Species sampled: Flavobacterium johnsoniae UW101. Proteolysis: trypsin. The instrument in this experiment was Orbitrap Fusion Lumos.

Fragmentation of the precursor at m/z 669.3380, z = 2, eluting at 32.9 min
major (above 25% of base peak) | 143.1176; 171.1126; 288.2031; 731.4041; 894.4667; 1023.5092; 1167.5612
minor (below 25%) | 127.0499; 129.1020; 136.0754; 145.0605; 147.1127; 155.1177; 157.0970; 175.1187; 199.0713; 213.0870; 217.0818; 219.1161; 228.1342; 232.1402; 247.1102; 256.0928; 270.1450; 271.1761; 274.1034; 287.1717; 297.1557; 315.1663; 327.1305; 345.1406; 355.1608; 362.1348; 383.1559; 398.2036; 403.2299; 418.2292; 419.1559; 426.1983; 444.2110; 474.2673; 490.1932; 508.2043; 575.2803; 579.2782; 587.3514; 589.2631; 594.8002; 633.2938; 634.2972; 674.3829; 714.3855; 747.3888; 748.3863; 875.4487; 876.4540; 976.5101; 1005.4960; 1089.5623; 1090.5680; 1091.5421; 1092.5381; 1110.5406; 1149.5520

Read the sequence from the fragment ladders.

Precursor neutral mass is 1336.661 Da (m/z 669.3380, charge state 2+).

y series, C-terminal residue first, counted from water plus a proton (19.018):
y1 175.1187: +156.1009 = R
y2 288.2031: +113.0844 = L/I
y3 403.2299: +115.0268 = D
y4 474.2673: +71.0374 = A
y5 587.3514: +113.0841 = L/I
y6 674.3829: +87.0315 = S
y7 731.4041: +57.0212 = G
y8 894.4667: +163.0626 = Y
y9 1023.5092: +129.0425 = E
y10 1110.5406: +87.0314 = S
y11 1167.5612: +57.0206 = G
Difference between MH+ and the last y ion: 170.11 = maybe A + V, or G + L/I; order not shown

Series: b; read from: N-terminus; start: a proton (1.007):
b2 171.1126: +170.1053 = maybe A + V, or G + L/I; order not shown
b3 228.1342: +57.0216 = G
b4 315.1663: +87.0321 = S
b5 444.2110: +129.0447 = E

Sequence with mass gaps: {170.1053}GSEYGSLADLR. L stands for leucine or isoleucine, which have the same mass.

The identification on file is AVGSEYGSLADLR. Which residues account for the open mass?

170.1053: AV, 170.106 by calculation
Total: 1336.662 Da calculated, 1336.661 Da from the precursor.

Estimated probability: 99%
Marked peaks:
- 175.1187: y1+
- 288.2031: y2+
- 403.2299: y3+
- 474.2673: y4+
- 587.3514: y5+
- 674.3829: y6+
- 731.4041: y7+
- 894.4667: y8+
- 1023.5092: y9+
- 1110.5406: y10+
- 1167.5612: y11+
- 171.1126: b2+
- 228.1342: b3+
- 315.1663: b4+
- 444.2110: b5+
- 271.1761: y2-NH3+
- 876.4540: y8-H2O+
- 1005.4960: y9-H2O+
- 1092.5381: y10-H2O+
- 1149.5520: y11-H2O+
- 575.2803: y11-H2O++
- 297.1557: b4-H2O+
- 426.1983: b5-H2O+
- 589.2631: b6-H2O+
- 143.1176: a2+
- 287.1717: a4+
- 127.0499: internal GS-H2O
- 129.1020: internal VG-CO
- 145.0605: internal GS
- 157.0970: internal VG
- 199.0713: internal SE-H2O
- 217.0818: internal SE
- 256.0928: internal GSE-H2O
- 274.1034: internal GSE
- 136.0754: imm Y